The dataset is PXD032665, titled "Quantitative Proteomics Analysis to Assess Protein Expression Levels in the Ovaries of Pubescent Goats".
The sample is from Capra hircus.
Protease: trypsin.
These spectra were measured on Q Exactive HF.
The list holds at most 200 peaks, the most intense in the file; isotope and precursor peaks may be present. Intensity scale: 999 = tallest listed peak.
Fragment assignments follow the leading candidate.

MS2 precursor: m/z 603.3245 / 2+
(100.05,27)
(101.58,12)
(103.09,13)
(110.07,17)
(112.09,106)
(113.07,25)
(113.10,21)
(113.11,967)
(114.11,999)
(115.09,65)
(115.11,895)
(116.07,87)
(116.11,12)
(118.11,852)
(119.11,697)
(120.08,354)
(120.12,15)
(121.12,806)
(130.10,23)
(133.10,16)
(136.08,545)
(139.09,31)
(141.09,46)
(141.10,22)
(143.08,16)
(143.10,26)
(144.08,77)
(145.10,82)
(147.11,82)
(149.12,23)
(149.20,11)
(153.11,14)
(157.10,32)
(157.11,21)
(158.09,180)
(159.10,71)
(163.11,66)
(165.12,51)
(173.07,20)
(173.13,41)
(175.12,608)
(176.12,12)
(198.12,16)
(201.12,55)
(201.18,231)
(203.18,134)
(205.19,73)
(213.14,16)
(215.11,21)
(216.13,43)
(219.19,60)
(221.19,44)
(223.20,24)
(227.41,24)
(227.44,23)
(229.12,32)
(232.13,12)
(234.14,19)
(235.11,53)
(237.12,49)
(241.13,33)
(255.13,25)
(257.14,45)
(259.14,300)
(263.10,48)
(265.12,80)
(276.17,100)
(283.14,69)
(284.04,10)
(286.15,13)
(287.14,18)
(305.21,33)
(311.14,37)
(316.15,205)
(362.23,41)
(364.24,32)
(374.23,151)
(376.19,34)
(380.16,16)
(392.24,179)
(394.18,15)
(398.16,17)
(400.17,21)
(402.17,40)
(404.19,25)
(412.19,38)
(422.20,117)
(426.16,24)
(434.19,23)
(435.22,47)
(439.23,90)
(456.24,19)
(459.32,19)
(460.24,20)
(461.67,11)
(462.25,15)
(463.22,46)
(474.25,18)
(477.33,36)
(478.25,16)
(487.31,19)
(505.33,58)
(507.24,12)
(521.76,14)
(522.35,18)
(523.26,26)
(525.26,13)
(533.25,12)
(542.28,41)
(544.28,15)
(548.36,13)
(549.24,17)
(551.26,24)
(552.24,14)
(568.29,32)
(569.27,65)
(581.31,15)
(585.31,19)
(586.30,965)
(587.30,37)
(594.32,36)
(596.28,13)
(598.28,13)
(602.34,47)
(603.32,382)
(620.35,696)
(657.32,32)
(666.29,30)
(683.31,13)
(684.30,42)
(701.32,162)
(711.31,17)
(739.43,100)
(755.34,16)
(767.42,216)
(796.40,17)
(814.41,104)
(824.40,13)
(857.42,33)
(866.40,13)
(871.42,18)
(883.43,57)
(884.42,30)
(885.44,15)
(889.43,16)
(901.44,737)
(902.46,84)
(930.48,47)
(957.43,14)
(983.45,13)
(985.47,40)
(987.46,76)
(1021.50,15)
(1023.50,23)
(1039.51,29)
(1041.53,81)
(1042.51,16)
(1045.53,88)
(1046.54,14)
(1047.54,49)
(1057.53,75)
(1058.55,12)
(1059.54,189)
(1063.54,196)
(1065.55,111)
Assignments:
175.12  y1 +R
276.17  y2 +T
439.23  y3 +Y
586.30  y4 +F
701.32  y5 +D
814.41  y6 +L
392.24  b1 +(itraq8)-S
505.33  b2 +L
620.35  b3 +D
767.42  b4 +F
930.48  b5 +Y
158.09  y1-NH3
259.14  y2-NH3
422.20  y3-NH3
568.29  y4-H2O
569.27  y4-NH3
683.31  y5-H2O
684.30  y5-NH3
796.40  y6-H2O
487.31  b2-H2O
364.24  a1
477.33  a2
739.43  a4
594.32  precursor-H2O²⁺
603.32  precursor²⁺
201.12  internal LD-CO
229.12  internal LD
235.11  internal DF-CO
237.12  internal YT-CO
263.10  internal DF
265.12  internal YT
283.14  internal FY-CO
311.14  internal FY
376.19  internal LDF
394.18  internal FYT-H2O
412.19  internal FYT
426.16  internal DFY
112.09  imm(R-NH3)
136.08  imm(Y)
305.21  intact tag
113.11  tag reporter
114.11  tag reporter
115.11  tag reporter
116.11  tag reporter
118.11  tag reporter
119.11  tag reporter
120.12  tag reporter
121.12  tag reporter
587.30  y4 iso1
Proposed peptide: (itraq8)-SLDFYTR
P(correct): 99%
Calculated mass: 1204.6395 Da
Precursor error: -4.2 ppm
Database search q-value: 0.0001
Source protein: lactoylglutathione lyase (GLO1, A0A8C2RW13)
Protein positions: 45-51
Organism: Capra hircus
Measured neutral mass: 1204.634 Da